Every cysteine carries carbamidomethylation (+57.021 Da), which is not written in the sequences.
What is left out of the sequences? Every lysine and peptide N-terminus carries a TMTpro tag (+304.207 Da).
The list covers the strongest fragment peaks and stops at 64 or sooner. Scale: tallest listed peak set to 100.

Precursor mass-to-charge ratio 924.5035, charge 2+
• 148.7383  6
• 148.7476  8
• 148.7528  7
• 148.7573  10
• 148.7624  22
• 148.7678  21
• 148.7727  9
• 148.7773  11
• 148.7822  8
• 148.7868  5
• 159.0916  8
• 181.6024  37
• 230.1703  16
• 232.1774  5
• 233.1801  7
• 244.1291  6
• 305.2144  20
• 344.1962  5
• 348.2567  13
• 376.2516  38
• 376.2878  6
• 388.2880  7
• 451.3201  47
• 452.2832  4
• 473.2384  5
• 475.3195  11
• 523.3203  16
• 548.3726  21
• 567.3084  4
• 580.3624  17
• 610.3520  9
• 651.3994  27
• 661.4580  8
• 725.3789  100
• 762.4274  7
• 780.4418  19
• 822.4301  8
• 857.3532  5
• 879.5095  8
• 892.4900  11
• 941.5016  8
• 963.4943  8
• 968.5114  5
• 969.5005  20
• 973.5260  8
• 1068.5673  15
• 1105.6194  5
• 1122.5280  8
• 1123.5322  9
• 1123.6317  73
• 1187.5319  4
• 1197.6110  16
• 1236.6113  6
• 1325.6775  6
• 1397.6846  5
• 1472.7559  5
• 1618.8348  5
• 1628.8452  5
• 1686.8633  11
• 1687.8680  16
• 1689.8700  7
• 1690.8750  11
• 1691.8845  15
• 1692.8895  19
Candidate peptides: {"AFSDPFVEAEK": 0.99}
PTMs: only the fixed ones
Elemental formula: C73[13C]14H132N14[15N]4O25
Theoretical neutral mass: 1846.9962 Da
Intensity explained: 54%
Cleavages seen: 10 of 10
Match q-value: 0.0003
Protein: Heat shock 70 kDa protein 4 (Hspa4, Q61316)
Taxon: Mus musculus
Interpreted peaks: 725.3789 -> b4 | 1123.6317 -> y7 | 451.3201 -> y1 | 376.2516 -> b1 | 651.3994 -> y3 | 305.2144 -> tag ion | 969.5005 -> b6 | 780.4418 -> y4 | 580.3624 -> y2 | 1197.6110 -> b8 | 523.3203 -> b2 | 1068.5673 -> b7 | 348.2567 -> a1 | 610.3520 -> b3 | 941.5016 -> a6 | 822.4301 -> b5 | 879.5095 -> y5 | 762.4274 -> y4-H2O | 1105.6194 -> y7-H2O | 1397.6846 -> b10 | 473.2384 -> internal-PFVE | 344.1962 -> internal-PFV | 1472.7559 -> y10

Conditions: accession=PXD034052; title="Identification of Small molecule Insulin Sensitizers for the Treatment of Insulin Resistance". The material is from Mus musculus. Experimental condition: multiplex: pooled TMTpro-16plex channels of mixed experimental conditions. Digested with trypsin. MS2 spectra: HCD, acquired on Orbitrap Eclipse.